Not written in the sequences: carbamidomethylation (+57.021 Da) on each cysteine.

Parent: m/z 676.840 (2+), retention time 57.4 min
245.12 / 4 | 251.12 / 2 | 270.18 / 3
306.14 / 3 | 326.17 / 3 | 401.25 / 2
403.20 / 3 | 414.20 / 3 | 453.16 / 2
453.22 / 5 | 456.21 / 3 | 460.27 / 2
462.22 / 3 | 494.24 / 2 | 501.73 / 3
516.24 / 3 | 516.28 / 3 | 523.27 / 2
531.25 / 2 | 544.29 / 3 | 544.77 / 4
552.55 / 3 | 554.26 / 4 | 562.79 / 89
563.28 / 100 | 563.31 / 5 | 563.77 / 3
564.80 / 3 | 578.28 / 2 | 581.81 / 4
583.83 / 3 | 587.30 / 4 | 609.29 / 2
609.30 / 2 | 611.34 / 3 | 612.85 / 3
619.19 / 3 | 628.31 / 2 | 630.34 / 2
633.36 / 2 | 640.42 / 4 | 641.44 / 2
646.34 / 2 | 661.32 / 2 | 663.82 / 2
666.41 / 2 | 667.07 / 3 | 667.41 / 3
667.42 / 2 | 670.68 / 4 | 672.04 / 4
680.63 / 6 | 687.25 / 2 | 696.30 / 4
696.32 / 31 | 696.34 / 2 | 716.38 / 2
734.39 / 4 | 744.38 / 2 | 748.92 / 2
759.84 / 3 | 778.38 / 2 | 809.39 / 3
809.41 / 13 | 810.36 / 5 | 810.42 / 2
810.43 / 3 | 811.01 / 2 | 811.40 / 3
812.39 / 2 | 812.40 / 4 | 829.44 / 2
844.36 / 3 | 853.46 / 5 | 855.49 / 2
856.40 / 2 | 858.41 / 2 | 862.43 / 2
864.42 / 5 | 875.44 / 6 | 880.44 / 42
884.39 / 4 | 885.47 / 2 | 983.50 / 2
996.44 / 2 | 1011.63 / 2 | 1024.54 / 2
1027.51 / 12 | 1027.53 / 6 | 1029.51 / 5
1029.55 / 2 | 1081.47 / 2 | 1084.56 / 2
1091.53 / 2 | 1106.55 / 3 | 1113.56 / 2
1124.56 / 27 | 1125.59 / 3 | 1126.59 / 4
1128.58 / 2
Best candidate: DIPFALSFAEDK
Confidence in the match: firm
Competing matches: none close
Modified residues: none
Calculated monoisotopic mass: 1351.6660 Da
Backbone bonds with an ion: 8 of 11
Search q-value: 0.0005
Organism: Candidatus Lokiarchaeum
Observed mass: 1351.665 Da
Order not shown by the fragments: D1-I2, A9-E10, D11-K12
Identified fragments: 462.22 -> y4, 609.29 -> y5, 696.32 -> y6, 809.41 -> y7, 880.44 -> y8, 1027.51 -> y9, 1124.56 -> y10, 562.79 -> y10(2+), 326.17 -> b3, 544.29 -> b5, 744.38 -> b7, 1091.53 -> b10, 862.43 -> y8-18, 1106.55 -> y10-18, 554.26 -> y10-17(2+), 516.28 -> a5, 563.28 -> y10(2+) isotope

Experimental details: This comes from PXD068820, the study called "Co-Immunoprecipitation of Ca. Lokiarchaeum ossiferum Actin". This one is from Candidatus Lokiarchaeum ossiferum. The sample: material: formaldehyde-crosslinked cell lysate; treatment: IgG beads (control); extract: immunoprecipitation, on-bead digest. Protein digestion was performed with trypsin. The mass spectrometer was timsTOF HT.